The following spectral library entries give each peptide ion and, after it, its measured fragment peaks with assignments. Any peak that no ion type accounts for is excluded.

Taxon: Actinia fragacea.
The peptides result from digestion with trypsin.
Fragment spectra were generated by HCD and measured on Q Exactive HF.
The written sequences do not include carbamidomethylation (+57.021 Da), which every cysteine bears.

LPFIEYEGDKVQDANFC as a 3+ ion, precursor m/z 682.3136
Mz = 101.07; int = 0.05; ann = imm Q / Mz = 102.05; int = 0.09; ann = imm E / Mz = 120.08; int = 1.00; ann = imm F / Mz = 133.04; int = 0.27; ann = imm C(cam) / Mz = 136.08; int = 0.14; ann = imm Y / Mz = 159.08; int = 0.05; ann = int EG-CO
Mz = 179.05; int = 1.00; ann = y_1 / Mz = 183.15; int = 0.10; ann = a_2 / Mz = 186.09; int = 0.03; ann = int AN / Mz = 187.07; int = 0.08; ann = int EG / Mz = 211.14; int = 0.16; ann = b_2 / Mz = 215.14; int = 0.04; ann = int IE-CO
Mz = 217.13; int = 0.08; ann = int PF-CO / Mz = 228.13; int = 0.04; ann = int VQ / Mz = 233.16; int = 0.06; ann = int FI-CO / Mz = 234.12; int = 0.05; ann = int NF-CO / Mz = 243.13; int = 0.06; ann = int IE / Mz = 244.09; int = 0.08; ann = int QD
Mz = 245.13; int = 0.17; ann = int PF / Mz = 261.16; int = 0.05; ann = int FI / Mz = 262.12; int = 0.05; ann = int NF / Mz = 265.12; int = 0.04; ann = int EY-CO / Mz = 293.11; int = 0.04; ann = int EY / Mz = 326.11; int = 0.33; ann = y_2
Mz = 343.16; int = 0.03; ann = int VQD / Mz = 358.21; int = 0.24; ann = b_3 / Mz = 443.30; int = 0.06; ann = a_4 / Mz = 471.29; int = 0.07; ann = b_4 / Mz = 487.25; int = 0.09; ann = int PFIE / Mz = 600.34; int = 0.13; ann = b_5
Mz = 650.31; int = 0.03; ann = int PFIEY / Mz = 735.40; int = 0.03; ann = a_6 / Mz = 763.40; int = 0.08; ann = b_6 / Mz = 767.87; int = 0.06; ann = b_13++ / Mz = 860.40; int = 0.03; ann = b_15++ / Mz = 892.44; int = 0.04; ann = b_7
Mz = 1064.49; int = 0.11; ann = b_9 / Mz = 1192.57; int = 0.03; ann = b_10
Probability: 0.99